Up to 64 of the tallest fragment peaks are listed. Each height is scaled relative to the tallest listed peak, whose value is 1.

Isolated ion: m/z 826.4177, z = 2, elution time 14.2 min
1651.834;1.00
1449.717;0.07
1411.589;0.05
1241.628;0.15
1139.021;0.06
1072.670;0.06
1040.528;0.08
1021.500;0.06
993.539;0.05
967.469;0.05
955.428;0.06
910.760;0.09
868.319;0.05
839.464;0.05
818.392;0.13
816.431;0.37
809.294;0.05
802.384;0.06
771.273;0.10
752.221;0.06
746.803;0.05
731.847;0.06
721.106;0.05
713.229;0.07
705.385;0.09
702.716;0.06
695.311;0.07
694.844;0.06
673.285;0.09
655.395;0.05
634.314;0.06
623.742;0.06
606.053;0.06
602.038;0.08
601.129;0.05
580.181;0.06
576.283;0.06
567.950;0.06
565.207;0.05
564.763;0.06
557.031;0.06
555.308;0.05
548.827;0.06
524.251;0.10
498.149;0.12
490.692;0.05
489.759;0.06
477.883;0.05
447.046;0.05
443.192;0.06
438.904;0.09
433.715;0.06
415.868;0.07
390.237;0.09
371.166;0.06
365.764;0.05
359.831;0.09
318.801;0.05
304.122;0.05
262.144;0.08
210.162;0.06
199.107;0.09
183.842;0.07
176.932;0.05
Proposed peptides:
* TTYWANVPESLKDK (confidence 90%)
Modified residues: none
Elemental formula: C75H114N18O24
Precursor error: -2.7 ppm
Explained intensity: 31%
Backbone bonds with an ion: 4 of 13
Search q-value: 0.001
Neutral mass: 1650.821 Da
Order not shown by the fragments: Y3-V7, P8-L11, D13-K14
Assignments:
1651.834;1.00 = parent
1449.717;0.07 = y12
1411.589;0.05 = ?
1241.628;0.15 = ?
1139.021;0.06 = ?
1072.670;0.06 = ?
1040.528;0.08 = ?
1021.500;0.06 = ?
993.539;0.05 = ?
967.469;0.05 = ?
955.428;0.06 = ?
910.760;0.09 = ?
868.319;0.05 = ?
839.464;0.05 = ?
818.392;0.13 = b7-H2O
816.431;0.37 = y7
809.294;0.05 = ?
802.384;0.06 = ?
771.273;0.10 = ?
752.221;0.06 = ?
746.803;0.05 = ?
731.847;0.06 = ?
721.106;0.05 = ?
713.229;0.07 = ?
705.385;0.09 = ?
702.716;0.06 = ?
695.311;0.07 = ?
694.844;0.06 = ?
673.285;0.09 = ?
655.395;0.05 = ?
634.314;0.06 = ?
623.742;0.06 = ?
606.053;0.06 = ?
602.038;0.08 = ?
601.129;0.05 = ?
580.181;0.06 = ?
576.283;0.06 = ?
567.950;0.06 = ?
565.207;0.05 = ?
564.763;0.06 = ?
557.031;0.06 = ?
555.308;0.05 = ?
548.827;0.06 = ?
524.251;0.10 = ?
498.149;0.12 = ?
490.692;0.05 = ?
489.759;0.06 = ?
477.883;0.05 = ?
447.046;0.05 = ?
443.192;0.06 = ?
438.904;0.09 = ?
433.715;0.06 = ?
415.868;0.07 = ?
390.237;0.09 = y3
371.166;0.06 = ?
365.764;0.05 = ?
359.831;0.09 = ?
318.801;0.05 = ?
304.122;0.05 = ?
262.144;0.08 = y2
210.162;0.06 = ?
199.107;0.09 = ?
183.842;0.07 = ?
176.932;0.05 = ?

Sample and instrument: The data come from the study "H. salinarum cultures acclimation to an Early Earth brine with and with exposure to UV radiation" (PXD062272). The sample was taken from Halobacterium salinarum NRC-1. Sample conditions: strain: NRC-1; material: cell envelope extract; extract: cell envelope proteins, tryptic digest. The enzyme used for digestion was trypsin. Tandem mass spectra were obtained on maXis.